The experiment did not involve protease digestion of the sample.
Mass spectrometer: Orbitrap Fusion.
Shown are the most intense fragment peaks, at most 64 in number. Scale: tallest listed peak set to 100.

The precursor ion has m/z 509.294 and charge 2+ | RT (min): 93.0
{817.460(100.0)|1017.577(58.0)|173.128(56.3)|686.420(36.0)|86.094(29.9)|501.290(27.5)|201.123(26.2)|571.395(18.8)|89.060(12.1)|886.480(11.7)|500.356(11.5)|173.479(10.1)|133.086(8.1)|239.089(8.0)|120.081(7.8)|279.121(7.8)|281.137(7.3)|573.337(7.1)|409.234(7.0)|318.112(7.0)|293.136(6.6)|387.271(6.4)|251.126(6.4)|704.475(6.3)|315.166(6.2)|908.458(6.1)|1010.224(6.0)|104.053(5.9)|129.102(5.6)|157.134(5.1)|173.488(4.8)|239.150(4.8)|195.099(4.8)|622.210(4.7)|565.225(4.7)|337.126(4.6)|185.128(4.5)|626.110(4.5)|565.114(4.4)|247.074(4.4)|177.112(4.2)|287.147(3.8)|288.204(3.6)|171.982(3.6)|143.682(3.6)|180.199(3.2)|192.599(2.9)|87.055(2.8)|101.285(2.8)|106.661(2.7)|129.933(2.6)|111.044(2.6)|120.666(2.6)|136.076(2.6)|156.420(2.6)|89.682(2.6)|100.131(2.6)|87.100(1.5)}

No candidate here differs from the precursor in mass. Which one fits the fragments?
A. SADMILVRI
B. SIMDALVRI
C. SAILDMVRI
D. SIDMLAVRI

Answer: B

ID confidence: 0.99
Peak annotations: {"y(2) +RI": 288.204, "y(3) +V": 387.271, "y(4) +L": 500.356, "y(5) +A": 571.395, "y(6) +D": 686.420, "y(7) +M": 817.460, "y(7)^2": 409.234, "b(2) +SI": 201.123, "b(8)": 886.480, "a(2)": 173.128, "prec": 1017.577, "int AL-28": 157.134, "int AL": 185.128, "int MD": 247.074, "int MDA": 318.112, "immonium M": 104.053}